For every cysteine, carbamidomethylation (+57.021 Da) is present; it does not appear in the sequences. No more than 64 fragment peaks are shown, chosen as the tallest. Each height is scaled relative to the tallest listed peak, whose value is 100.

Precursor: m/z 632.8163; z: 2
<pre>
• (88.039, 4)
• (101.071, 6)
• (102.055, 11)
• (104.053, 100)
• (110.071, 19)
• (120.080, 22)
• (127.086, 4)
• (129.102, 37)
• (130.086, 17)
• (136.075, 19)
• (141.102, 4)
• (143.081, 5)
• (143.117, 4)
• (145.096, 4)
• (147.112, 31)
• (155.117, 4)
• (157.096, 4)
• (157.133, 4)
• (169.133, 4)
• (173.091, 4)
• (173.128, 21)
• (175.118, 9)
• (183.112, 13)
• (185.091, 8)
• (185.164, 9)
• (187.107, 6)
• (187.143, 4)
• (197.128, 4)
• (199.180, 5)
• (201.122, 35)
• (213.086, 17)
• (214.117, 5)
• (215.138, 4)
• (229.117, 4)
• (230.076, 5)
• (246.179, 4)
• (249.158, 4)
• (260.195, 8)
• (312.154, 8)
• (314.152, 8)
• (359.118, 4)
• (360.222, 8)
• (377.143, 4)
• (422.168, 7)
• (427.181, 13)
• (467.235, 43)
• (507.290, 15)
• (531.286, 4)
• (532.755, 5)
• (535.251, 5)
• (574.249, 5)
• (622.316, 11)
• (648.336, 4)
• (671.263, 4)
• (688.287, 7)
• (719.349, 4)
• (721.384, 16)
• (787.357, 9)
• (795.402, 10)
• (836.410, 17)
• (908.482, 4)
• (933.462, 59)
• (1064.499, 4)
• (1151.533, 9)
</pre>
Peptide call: ISMPDVDFNVK
Confidence in the match: firm, 99%
Chemical formula: C56H89N13O18S | Monoisotopic mass: 1263.6169 Da | Precursor mass error: +0.9 ppm | Explained intensity: 72% | Cleavages seen: 10 of 10 | Protein match: AHNAK nucleoprotein (AHNAK, A0A671VWS5) | Position in protein: 3047-3057 | Taxon: Sparus aurata | Precursor neutral mass: 1263.618 Da | Stretches of unproven order: none
Fragment matches:
y1	147.112
y2	246.179
y3	360.222
y4	507.290
y5	622.316
y6	721.384
y7	836.410
y8	933.462
y8 2+	467.235
y9	1064.499
y9 2+	532.755
y10	1151.533
b2	201.122
y1-H2O	129.102
y1-NH3	130.086
b2-H2O	183.112
b3-H2O	314.152
a2	173.128
int. PD-CO	185.091
int. PD	213.086
int. NV	214.117
int. PDV	312.154
int. DFN	377.143
int. PDVD	427.181
int. PDVDF	574.249
int. PDVDFN	688.287
immonium D	88.039
immonium M	104.053
immonium F	120.080

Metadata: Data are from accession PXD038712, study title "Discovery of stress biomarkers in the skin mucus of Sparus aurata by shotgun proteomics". The sample analysed here came from Sparus aurata. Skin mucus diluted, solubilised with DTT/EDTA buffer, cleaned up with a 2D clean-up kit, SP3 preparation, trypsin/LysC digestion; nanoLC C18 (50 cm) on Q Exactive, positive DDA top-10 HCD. Conditions of this sample: material: skin mucus; treatment: hypoxia. The proteins were cleaved with trypsin. The mass spectrometer was Q Exactive.